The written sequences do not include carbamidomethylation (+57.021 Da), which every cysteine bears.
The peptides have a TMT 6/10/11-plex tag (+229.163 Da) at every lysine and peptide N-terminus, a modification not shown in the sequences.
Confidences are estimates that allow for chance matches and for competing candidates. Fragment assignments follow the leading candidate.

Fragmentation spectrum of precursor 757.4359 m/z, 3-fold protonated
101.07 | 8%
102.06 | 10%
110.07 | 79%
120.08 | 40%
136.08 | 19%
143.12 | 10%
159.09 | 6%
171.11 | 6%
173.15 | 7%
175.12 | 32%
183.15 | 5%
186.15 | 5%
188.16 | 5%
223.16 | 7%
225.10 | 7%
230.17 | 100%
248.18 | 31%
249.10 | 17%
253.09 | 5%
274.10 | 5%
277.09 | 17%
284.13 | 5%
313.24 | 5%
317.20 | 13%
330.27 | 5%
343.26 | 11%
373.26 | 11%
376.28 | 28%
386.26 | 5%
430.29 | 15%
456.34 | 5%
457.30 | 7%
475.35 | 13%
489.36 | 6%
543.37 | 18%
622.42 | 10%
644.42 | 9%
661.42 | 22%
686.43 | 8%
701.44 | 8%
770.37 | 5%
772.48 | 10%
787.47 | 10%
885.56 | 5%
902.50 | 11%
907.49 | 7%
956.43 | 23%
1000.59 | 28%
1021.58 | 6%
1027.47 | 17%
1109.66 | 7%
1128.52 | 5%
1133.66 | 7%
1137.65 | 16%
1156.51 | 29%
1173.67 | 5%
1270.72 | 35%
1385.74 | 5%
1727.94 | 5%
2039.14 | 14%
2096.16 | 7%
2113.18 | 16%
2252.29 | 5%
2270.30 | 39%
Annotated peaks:
- imm. Q, 101.07
- imm. E, 102.06
- imm. H, 110.07
- y1, 175.12
- intact tag, 230.17
- b1, 317.20
- b2, 430.29
- b3, 543.37
- b4, 644.42
- y3, 661.42
- b5, 772.48
- b6, 885.56
- y5, 907.49
- b7, 1000.59
- a8, 1109.66
- y7, 1133.66
- b8, 1137.65
- y8, 1270.72
- y9, 1385.74
- y12, 1727.94
- parent, 2270.30
Plausible peptides:
1) SILTQIDHILMDKER	high
PTMs: only the fixed ones; Mass error: -0.5 ppm; Share of listed intensity explained: 50%; Source protein: Protein AATF (AATF, Q9NY61); Residues: 391-405; Species: Homo sapiens; Measured neutral mass: 2269.286 Da; Stretches of unproven order: M11-D12, K13-E14

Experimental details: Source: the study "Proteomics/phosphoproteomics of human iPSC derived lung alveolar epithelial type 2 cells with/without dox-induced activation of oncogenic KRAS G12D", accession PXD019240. The material is from Homo sapiens. Sample conditions: strain: iPSC line with NKX2-1 GFP and SFTPC tdTomato reporters; material: iPSC-derived alveolar epithelial type 2 cells; genotype: doxycycline-inducible KRAS G12D in AAVS1; extract: whole proteome; tmt mix: doxycycline vs vehicle. Cleavage enzyme: trypsin. Spectrometer: Q Exactive HF-X. These are deconvoluted peaks, so an ion of higher charge, the precursor included, can appear at its 1+ m/z.